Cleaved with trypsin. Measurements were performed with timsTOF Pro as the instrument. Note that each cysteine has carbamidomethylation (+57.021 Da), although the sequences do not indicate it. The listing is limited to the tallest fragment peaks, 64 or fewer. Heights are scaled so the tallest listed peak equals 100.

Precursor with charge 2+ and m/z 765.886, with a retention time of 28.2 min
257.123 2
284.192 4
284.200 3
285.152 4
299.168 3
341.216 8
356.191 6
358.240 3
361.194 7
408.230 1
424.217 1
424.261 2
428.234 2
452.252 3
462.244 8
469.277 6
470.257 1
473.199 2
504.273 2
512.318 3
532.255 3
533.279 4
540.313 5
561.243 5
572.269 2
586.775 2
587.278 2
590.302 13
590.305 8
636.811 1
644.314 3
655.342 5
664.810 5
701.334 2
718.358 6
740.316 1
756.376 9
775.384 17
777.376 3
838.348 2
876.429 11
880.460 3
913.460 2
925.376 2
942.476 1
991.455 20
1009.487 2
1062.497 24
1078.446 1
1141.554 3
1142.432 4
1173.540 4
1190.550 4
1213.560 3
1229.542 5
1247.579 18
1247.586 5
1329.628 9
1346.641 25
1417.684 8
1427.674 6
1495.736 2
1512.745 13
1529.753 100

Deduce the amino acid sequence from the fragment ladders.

The neutral mass calculated from the precursor m/z 765.886 and charge 2+ is 1529.757 Da.

y ladder (C-terminus first), start = water + proton (19.018):
y2 361.194: +342.176 = a gap that may be R + W (this step gives no order)
y3 462.244: +101.050 = T
y4 533.279: +71.035 = A
y5 590.305: +57.026 = G
y6 718.358: +128.053 = Q
y7 775.384: +57.026 = G
y8 876.429: +101.045 = T
y9 991.455: +115.026 = D
y10 1062.497: +71.042 = A
y11 1190.550: +128.053 = Q
y12 1247.579: +57.029 = G
y13 1346.641: +99.062 = V
y14 1417.684: +71.043 = A
Last y -> MH+ (whole peptide): 113.08 = L/I

From the N-terminus, the b series, with one proton (1.007) as its origin:
b? 284.200: +283.193 = an open gap
b? 341.216: +57.016 = G
b? 469.277: +128.061 = Q
b? 540.313: +71.036 = A
b? 655.342: +115.029 = D
b? 756.376: +101.034 = T

These steps get as far as LAVGQADTGQGAT<342.176>, leaving the gaps open. L is written for L/I.

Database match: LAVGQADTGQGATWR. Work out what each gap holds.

The gap of 342.176 is WR, calculated 342.180.
Total: 1529.759 Da calculated, 1529.757 Da from the precursor.

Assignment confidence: 0.99
Ion assignments:
internal-GQA 257.123
b3 284.200
internal-VGQ 285.152
b4 341.216
internal-AVGQ 356.191
y2 361.194
b5-NH3 452.252
y3 462.244
b5 469.277
a6 512.318
y4 533.279
b6 540.313
y11-H2O²⁺ 586.775
y11-NH3²⁺ 587.278
y5 590.305
b7 655.342
y13-H2O²⁺ 664.810
y6-NH3 701.334
y6 718.358
b8 756.376
y7 775.384
y8 876.429
y9 991.455
y10 1062.497
y11-NH3 1173.540
y11 1190.550
y12-H2O 1229.542
y12 1247.579
y13-NH3 1329.628
y13 1346.641
y14 1417.684